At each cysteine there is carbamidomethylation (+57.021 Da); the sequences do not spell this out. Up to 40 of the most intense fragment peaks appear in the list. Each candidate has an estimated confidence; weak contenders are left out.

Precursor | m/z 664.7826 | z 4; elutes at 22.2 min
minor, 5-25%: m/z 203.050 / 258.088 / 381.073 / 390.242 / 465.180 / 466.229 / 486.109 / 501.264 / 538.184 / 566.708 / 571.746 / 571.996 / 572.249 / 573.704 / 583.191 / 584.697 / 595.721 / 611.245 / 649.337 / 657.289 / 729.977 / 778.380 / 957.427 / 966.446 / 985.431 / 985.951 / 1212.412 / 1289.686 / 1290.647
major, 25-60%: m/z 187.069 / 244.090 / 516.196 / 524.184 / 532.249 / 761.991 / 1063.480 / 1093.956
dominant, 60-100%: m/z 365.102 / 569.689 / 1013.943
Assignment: GEGEPCGGGGAGRGYCAPGMECVKSR (strong)
Chemical formula: C104H166N36O38S4
Theoretical neutral mass: 2655.1047 Da
Intensity explained: 40%
Backbone bonds with an ion: 11 of 25
Protein match: Insulin-like growth factor-binding protein 7 (IGFBP7, Q16270)
Protein positions: 66-91
Marked peaks: {"187.069": "b2", "244.090": "b3", "258.088": "internal PC", "390.242": "y3", "532.249": "y9(2+)", "649.337": "y5", "657.289": "y19(3+)", "761.991": "y22(3+)", "778.380": "y6", "966.446": "y8", "985.431": "y19(2+)", "1013.943": "y20(2+)", "1093.956": "y21(2+)"}

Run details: Material from Homo sapiens was analysed. Experimental condition: material: urine; method: MStern blot, Q Exactive, 75 min gradient, DDA. The digest was prepared with trypsin. Peptides were fragmented with HCD.